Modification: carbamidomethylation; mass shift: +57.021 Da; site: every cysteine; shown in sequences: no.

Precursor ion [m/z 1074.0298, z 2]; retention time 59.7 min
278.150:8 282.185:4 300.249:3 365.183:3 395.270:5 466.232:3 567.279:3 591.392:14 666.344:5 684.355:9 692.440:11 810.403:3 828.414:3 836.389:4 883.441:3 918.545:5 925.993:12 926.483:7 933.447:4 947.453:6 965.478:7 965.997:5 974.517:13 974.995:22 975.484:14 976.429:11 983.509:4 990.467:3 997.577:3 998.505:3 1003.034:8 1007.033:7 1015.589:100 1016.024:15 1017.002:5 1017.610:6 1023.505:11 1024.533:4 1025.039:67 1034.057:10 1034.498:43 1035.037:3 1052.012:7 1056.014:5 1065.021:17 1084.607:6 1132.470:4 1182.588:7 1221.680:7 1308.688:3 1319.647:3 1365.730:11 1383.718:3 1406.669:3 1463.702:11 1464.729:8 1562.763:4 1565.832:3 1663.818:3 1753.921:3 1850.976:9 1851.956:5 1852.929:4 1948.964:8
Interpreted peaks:
m/z 282.185: y2 +TR(+6.02)
m/z 395.270: y3 +L
m/z 591.392: y5 +PV
m/z 692.440: y6 +T
m/z 918.545: y8 +PE
m/z 1015.589: y9 +P
m/z 1182.588: y10 +S(+79.97)
m/z 1319.647: y11 +H
m/z 1406.669: y12 +S
m/z 1463.702: y13 +G
m/z 1562.763: y14 +V
m/z 1663.818: y15 +T
m/z 1948.964: y18 +PST
m/z 974.995: y18++
m/z 1023.505: y19++ +P
m/z 684.355: b7
m/z 828.414: b9 +GS
m/z 965.478: b10 +H
m/z 1132.470: b11 +S(+79.97)
m/z 933.447: b18++
m/z 997.577: y9-H2O
m/z 1084.607: y10-H3PO4
m/z 1221.680: y11-H3PO4
m/z 1308.688: y12-H3PO4
m/z 1365.730: y13-H3PO4
m/z 1565.832: y15-H3PO4
m/z 1753.921: y17-H3PO4
m/z 1850.976: y18-H3PO4
m/z 925.993: y18-H3PO4++
m/z 974.517: y19-H3PO4++
m/z 278.150: b3-H2O
m/z 365.183: b4-H2O
m/z 466.232: b5-H2O
m/z 567.279: b6-H2O
m/z 666.344: b7-H2O
m/z 810.403: b9-H2O
m/z 947.453: b10-H2O
m/z 1034.498: b11-H3PO4
m/z 1025.039: precursor-H3PO4++
m/z 1065.021: precursor-H2O++
Likeliest peptide: TPPSTTVGSHS(+79.97)PPETPVLTR(+6.02) (99%)
Modifications: phosphorylation on S11 and a heavy SILAC label on R20 | Theoretical neutral mass: 2146.0403 Da | Explained intensity: 76% | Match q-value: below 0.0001 | Measured neutral mass: 2146.045 Da

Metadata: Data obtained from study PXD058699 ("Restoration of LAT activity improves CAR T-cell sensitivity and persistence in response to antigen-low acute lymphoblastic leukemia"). Sample origin: Homo sapiens. Sample details: strain: Jurkat (CD22BBz CAR clone) co-incubated with NALM6; material: cells; time: 15 min co-incubation; extract: phosphopeptides (TiO2 and Fe-NTA enrichment); fraction: high pH fraction 5. Protease used: trypsin. Instrument: Q Exactive HF-X, HCD.